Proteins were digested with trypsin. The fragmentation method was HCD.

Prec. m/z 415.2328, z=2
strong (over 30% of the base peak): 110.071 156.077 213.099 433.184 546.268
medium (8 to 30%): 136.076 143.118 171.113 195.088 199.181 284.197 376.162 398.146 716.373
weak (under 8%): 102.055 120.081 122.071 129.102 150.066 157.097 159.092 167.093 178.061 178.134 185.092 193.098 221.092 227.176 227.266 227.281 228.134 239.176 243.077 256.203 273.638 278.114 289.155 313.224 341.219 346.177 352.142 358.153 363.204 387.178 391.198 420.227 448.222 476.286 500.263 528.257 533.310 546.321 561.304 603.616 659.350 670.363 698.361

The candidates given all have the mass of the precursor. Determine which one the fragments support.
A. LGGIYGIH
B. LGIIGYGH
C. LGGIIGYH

B: LGIIGYGH.

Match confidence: 0.99
Annotated peaks: 110.071 (Imm-H) | 136.076 (Imm-Y) | 143.118 (a2) | 156.077 (y1) | 171.113 (b2) | 193.098 (int(GY-CO)) | 195.088 (y2-H2O) | 199.181 (int(II-CO)) | 213.099 (y2) | 221.092 (int(GY)) | 227.176 (int(II)) | 256.203 (a3) | 273.638 (y5(2+)) | 278.114 (int(GYG)) | 284.197 (b3) | 341.219 (int(GIIG)) | 358.153 (y3-H2O) | 376.162 (y3) | 391.198 (int(IGYG)) | 433.184 (y4) | 546.268 (y5) | 659.350 (y6) | 716.373 (y7)